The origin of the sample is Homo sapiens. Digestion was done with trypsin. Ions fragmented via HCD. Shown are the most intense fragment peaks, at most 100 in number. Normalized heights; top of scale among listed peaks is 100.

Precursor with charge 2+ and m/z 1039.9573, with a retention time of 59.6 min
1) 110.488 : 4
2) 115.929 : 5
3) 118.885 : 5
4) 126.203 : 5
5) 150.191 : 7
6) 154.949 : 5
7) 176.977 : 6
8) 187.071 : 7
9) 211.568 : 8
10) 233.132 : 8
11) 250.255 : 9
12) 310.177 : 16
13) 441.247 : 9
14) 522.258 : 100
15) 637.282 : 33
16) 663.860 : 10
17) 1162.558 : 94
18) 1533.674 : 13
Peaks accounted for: b2 187.071; y2 310.177; y4 522.258; y5 637.282; y10 1162.558
Peptide call: DATNDDGDLPSDLIDPDYK (good)
PTMs: none; Calculated mass: 2077.8964 Da; Error: +1.8 ppm; Intensity explained: 73%; Bonds covered: 5 of 18; Protein: Protein phosphatase 1 regulatory subunit 27 (PPP1R27, Q86WC6); Protein's organism: Homo sapiens; Residues whose order the peaks leave open: D1-A2, T3-L9, P10-I14, P16-D17, Y18-K19